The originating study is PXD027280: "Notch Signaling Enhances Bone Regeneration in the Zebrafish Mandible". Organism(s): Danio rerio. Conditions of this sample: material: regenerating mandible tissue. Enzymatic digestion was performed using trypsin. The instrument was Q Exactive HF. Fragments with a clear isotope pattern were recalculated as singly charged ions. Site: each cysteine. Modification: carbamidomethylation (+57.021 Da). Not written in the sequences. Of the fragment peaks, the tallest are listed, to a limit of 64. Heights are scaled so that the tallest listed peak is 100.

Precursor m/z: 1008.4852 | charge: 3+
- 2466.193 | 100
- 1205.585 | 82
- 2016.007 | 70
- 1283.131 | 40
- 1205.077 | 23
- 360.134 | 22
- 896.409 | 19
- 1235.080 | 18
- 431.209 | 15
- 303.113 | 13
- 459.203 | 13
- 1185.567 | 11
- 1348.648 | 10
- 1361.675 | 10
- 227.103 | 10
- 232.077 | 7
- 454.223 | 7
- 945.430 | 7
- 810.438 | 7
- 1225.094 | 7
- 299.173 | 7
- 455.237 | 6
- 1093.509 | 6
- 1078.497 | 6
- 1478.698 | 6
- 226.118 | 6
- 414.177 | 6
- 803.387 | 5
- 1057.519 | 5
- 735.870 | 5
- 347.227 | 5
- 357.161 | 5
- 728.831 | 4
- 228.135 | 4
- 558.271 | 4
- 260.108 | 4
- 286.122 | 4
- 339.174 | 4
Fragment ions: 347.227 y3+, 1205.077 y21++, 2466.193 y22+, 1283.131 y23++, 232.077 b2+, 303.113 b3+, 360.134 b4+, 459.203 b5+, 558.271 b6+, 1225.094 y22-NH3++, 431.209 a5+, 226.118 internal GPA, 228.135 internal AGV, 299.173 internal AAGV
Putative IDs:
- CAAGVVGPAEADIDFDIIRNDNDTFTVK [fairly high, 90%]
Mods: only the fixed ones
Chemical formula: C130H203N35O46S
Precursor error: -0.1 ppm
Explained intensity: 46%
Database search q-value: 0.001
Organism: Danio rerio
Precursor neutral mass: 3022.434 Da